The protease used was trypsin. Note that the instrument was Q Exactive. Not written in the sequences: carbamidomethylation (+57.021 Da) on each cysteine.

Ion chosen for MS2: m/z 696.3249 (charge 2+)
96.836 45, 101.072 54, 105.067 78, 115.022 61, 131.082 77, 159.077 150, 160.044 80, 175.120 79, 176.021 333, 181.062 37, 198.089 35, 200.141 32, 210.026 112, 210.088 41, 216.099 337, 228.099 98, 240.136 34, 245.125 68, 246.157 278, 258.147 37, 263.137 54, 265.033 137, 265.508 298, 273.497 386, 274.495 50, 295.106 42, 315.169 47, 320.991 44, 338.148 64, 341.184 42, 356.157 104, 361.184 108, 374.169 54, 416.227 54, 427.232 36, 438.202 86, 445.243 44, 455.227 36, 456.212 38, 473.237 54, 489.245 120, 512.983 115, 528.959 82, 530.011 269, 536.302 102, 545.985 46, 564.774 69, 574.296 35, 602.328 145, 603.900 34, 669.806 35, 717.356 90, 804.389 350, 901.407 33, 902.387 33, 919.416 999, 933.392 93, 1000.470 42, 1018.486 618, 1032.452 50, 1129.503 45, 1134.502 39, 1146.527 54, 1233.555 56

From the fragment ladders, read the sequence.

In neutral form, the 2+ precursor at m/z 696.3249 has a mass of 1390.635 Da.

We read the y series from the C-terminus, starting from water plus a proton (19.018):
y1 175.120: +156.102 = R
y2 246.157: +71.037 = A
y3 361.184: +115.027 = D
y4 489.245: +128.061 = Q
y5 602.328: +113.083 = L/I
y6 717.356: +115.028 = D
y7 804.389: +87.033 = S
y8 919.416: +115.027 = D
y9 1018.486: +99.070 = V
Taking the last y ion from MH+ leaves 373.16 = a gap that this step does not resolve

b series, read from the N-terminus, starting from a proton (1.007):
b2 159.077: +158.070 = a gap, perhaps A + S, or G + T
b4 374.169: +215.092 = a gap, perhaps N + T, or Q + S
b5 473.237: +99.068 = V

These steps get as far as [158.070][215.092]VDSDLQDAR, leaving the gaps open. I and L are not distinguished.

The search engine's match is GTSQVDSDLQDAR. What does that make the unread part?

- GT: calculated 158.069, observed 158.070
- SQ: calculated 215.091, observed 215.092
Total: 1390.632 Da calculated, 1390.635 Da from the precursor.

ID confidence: very strong
Interpreted peaks:
- 101.072: imm Q
- 131.082: a2+
- 159.077: b2+
- 175.120: y1+
- 198.089: int SQ-H2O
- 216.099: int SQ
- 228.099: b3-H2O+
- 246.157: y2+
- 315.169: int SQV
- 356.157: b4-H2O+
- 361.184: y3+
- 374.169: b4+
- 445.243: a5+
- 455.227: b5-H2O+
- 456.212: b5-NH3+
- 473.237: b5+
- 489.245: y4+
- 564.774: y10-H2O++
- 602.328: y5+
- 717.356: y6+
- 804.389: y7+
- 901.407: y8-H2O+
- 902.387: y8-NH3+
- 919.416: y8+
- 1000.470: y9-H2O+
- 1018.486: y9+
Probably mixed in: GSITVDDEGTPSGR (2+, m/z 695.82): b3+ 258.147, y4+ 416.227, y6+ 574.296, y9+ 933.392